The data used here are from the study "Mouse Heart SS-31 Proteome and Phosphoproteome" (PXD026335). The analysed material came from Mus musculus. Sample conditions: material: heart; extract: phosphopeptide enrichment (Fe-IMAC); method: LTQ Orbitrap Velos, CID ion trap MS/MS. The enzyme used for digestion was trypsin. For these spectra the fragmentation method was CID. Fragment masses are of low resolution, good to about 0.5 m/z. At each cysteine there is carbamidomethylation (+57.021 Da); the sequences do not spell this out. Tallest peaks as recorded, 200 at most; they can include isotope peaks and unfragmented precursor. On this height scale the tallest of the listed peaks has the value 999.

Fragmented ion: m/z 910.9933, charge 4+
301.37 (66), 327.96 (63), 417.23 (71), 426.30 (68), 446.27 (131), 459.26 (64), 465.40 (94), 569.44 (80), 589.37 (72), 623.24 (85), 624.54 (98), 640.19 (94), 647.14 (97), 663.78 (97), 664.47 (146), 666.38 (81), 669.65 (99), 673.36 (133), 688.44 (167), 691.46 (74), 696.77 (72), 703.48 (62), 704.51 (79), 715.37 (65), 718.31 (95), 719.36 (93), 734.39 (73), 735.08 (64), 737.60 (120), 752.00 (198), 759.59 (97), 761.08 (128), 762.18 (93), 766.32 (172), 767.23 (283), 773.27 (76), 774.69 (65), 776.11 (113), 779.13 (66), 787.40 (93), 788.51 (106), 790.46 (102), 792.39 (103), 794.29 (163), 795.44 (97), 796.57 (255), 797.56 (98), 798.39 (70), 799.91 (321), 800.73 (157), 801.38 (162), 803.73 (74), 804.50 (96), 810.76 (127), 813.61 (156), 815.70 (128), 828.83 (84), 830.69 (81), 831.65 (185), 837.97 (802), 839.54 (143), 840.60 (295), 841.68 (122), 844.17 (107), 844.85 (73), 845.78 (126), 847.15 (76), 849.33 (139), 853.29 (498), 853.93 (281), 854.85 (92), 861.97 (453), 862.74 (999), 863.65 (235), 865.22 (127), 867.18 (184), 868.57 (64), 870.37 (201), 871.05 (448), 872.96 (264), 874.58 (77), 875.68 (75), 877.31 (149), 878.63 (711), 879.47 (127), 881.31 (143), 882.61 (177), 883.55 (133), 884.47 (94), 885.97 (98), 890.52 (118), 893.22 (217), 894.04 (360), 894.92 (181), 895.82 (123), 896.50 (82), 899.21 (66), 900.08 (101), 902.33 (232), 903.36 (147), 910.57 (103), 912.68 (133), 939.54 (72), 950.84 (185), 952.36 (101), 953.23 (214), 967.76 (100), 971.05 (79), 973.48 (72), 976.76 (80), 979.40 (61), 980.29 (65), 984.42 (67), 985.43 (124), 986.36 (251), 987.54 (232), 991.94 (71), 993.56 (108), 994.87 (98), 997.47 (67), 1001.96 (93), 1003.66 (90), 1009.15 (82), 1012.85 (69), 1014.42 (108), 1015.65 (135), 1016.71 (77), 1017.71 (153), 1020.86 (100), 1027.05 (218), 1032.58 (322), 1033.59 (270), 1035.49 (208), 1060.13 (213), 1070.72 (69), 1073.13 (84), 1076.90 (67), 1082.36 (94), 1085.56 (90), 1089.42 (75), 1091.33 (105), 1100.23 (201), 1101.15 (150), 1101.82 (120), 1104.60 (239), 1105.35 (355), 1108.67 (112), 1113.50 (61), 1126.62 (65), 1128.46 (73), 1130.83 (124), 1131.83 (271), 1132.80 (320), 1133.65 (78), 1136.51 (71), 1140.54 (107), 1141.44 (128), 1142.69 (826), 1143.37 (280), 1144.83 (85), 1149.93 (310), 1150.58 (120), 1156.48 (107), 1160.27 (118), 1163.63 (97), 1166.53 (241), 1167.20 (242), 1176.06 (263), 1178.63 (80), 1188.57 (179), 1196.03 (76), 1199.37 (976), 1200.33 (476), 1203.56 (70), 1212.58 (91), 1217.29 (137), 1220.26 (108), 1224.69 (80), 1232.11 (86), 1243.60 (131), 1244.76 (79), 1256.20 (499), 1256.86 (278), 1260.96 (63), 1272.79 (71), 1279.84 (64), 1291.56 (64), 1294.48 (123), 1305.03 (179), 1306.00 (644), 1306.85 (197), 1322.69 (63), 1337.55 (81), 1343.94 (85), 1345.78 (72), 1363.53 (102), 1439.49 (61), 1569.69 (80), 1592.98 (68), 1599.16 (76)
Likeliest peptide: unknown
Neutral mass: 3639.944 Da